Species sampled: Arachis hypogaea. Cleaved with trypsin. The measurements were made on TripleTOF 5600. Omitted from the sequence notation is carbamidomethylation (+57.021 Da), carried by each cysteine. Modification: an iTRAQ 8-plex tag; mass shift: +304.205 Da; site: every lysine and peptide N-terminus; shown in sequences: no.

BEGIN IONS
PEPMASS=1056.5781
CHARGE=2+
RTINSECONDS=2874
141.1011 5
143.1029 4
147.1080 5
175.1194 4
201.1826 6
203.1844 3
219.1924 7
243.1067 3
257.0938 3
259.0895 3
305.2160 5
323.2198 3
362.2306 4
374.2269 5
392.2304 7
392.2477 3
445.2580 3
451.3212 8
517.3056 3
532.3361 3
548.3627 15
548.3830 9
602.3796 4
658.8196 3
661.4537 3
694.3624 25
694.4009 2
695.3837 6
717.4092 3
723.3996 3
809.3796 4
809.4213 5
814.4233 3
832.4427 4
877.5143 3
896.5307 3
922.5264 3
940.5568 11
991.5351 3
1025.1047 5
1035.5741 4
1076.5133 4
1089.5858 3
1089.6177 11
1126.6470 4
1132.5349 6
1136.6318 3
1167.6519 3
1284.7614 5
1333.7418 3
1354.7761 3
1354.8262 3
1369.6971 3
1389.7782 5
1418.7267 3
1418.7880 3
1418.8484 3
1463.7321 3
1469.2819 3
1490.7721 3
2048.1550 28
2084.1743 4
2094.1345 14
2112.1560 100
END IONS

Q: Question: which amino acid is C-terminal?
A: Arginine [R].

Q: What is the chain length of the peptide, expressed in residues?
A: It contains 16 residues.

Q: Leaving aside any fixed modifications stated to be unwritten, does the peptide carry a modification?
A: Yes: oxidation on M2 and deamidation on N11.

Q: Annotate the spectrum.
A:
175.1194,y1 +R
694.3624,y5
809.3796,y6 +N(deam)
1035.5741,y8 +IL
1136.6318,y9 +T
1389.7782,y12 +GPV
695.3837,y12²⁺
1490.7721,y13 +T
362.2306,b1 +G
723.3996,b4 +M(ox)LT
1418.7880,b11
2112.1560,p

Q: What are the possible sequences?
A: GM(ox)LTGPVTILN(deam)WSFVR
Confidence: near certain

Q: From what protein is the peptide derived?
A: 5-methyltetrahydropteroyltriglutamate--homocysteine S-methyltransferase (Ahy_B10g106140, A0A444X9V2), residues 608 to 623 (shared; other genes: 3).